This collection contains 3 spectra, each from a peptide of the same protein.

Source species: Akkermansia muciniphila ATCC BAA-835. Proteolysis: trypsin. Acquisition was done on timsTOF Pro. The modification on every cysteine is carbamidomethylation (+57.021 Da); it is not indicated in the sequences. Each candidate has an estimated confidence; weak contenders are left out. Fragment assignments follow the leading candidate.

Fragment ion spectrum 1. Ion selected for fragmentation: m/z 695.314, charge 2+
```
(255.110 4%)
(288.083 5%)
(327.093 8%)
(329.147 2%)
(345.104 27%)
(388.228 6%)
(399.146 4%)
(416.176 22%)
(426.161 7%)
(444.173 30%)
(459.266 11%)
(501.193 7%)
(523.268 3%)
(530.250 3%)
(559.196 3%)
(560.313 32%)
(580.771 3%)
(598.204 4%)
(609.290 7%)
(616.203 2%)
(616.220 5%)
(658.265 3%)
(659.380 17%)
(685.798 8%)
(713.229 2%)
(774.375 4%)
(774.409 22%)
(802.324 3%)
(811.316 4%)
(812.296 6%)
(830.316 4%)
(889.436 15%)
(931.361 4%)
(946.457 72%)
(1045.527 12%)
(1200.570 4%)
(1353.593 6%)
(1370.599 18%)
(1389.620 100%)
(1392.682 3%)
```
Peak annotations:
1389.620	p
946.457	y9
560.313	y5
444.173	b5
345.104	b4
416.176	a5
774.409	y7
659.380	y6
889.436	y8
1045.527	y10
459.266	y4
327.093	b4-H2O
426.161	b5-H2O
501.193	b6
609.290	y12²⁺
812.296	b9-H2O
388.228	y3
616.220	b7
288.083	internal DGD
830.316	b9
598.204	b7-H2O
931.361	b10
523.268	y10²⁺
802.324	a9
329.147	internal GDVG
713.229	b8-H2O
Sequences that fit:
#1 GDGDVGDDVTANVR: 0.99

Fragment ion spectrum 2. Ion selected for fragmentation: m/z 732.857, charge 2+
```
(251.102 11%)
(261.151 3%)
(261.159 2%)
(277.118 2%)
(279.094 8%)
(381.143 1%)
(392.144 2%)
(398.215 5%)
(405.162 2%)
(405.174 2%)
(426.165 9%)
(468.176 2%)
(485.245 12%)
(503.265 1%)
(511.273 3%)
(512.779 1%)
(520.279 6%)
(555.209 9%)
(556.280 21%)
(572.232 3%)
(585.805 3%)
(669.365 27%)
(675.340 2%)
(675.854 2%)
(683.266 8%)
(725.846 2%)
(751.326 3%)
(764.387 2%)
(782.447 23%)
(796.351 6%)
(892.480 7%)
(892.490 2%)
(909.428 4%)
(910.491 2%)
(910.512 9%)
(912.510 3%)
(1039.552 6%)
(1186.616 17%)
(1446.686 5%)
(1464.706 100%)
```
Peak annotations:
1464.706	p
669.365	y7
782.447	y8
556.280	y6
1186.616	y11
485.245	y5
251.102	a2
555.209	b4
426.165	b3
910.512	y9
683.266	b5
279.094	b2
520.279	y10²⁺
1039.552	y10
796.351	b6
398.215	y4
909.428	b7
511.273	y10-H2O²⁺
277.118	internal FE
405.174	internal FEQ
261.159	y3
675.340	y12²⁺
892.490	y9-H2O
Sequences that fit:
#1 DYFEQLIASHGGK: 0.99

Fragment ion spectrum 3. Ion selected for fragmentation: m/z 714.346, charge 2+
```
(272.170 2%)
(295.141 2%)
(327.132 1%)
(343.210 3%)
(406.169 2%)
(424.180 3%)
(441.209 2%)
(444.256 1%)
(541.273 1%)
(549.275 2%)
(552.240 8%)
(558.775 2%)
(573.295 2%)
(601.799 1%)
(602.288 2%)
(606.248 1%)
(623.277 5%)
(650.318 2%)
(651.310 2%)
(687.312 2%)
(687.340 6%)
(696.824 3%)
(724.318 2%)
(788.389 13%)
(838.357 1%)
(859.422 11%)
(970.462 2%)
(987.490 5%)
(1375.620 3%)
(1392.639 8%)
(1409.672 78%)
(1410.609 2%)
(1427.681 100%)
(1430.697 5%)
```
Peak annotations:
1427.681	p
788.389	y7
859.422	y8
552.240	b5-NH3
687.340	y6
623.277	b6-NH3
987.490	y9
343.210	y3
424.180	b4-NH3
272.170	y2
970.462	y9-NH3
549.275	y10-H2O²⁺
441.209	b4
573.295	y5
650.318	y12²⁺
295.141	b3-H2O
724.318	b7-NH3
444.256	y4
838.357	b8-NH3
601.799	y11²⁺
Sequences that fit:
#1 QPSQQATNETAPR: 0.99

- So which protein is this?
  DNA ligase (ligA, B2UL69).

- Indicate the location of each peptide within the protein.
  QPSQQATNETAPR (13-25), GDGDVGDDVTANVR (184-197), DYFEQLIASHGGK (738-750).

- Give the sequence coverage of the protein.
  The sequence coverage is 40 of 794 residues, equal to 5%.